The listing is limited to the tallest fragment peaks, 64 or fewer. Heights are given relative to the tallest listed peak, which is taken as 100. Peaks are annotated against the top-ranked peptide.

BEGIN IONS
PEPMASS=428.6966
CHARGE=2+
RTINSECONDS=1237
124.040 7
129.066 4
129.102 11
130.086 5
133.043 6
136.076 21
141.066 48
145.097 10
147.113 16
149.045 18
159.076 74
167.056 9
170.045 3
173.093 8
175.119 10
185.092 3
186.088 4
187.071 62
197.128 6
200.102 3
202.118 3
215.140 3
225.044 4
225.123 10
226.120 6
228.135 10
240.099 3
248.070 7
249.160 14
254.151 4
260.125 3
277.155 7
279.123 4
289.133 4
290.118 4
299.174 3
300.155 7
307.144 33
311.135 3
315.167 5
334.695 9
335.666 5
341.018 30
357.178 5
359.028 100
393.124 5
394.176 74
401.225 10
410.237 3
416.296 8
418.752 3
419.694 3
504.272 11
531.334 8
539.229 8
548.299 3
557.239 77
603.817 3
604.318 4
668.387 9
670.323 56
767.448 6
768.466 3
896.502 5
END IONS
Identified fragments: y1 at 147.113 | y2 at 307.144 | y3 at 394.176 | y4 at 557.239 | y4++ at 279.123 | y5 at 670.323 | y5++ at 335.666 | b2 at 187.071 | b3 at 300.155 | y1-H2O at 129.102 | y1-NH3 at 130.086 | y2-H2O at 289.133 | y2-NH3 at 290.118 | y4-H2O at 539.229 | a2 at 159.076 | precursor-H2O++ at 419.694 | internal-SC(+57.02) at 248.070 | internal-LY-CO at 249.160 | internal-LY at 277.155 | C(cam) immonium at 133.043 | Y immonium at 136.076
Candidates, best first: {"GELYSC(+57.02)K": "confident, 98%"}
Precursor mass error: -1.2 ppm
Cleavages seen: 5 of 6
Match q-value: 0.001

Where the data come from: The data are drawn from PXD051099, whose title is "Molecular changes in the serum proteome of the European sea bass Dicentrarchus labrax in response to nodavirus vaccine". Species: Dicentrarchus labrax. Recorded for this sample: material: blood serum. Digestion was done with trypsin. MS/MS acquired on Orbitrap Exploris 480.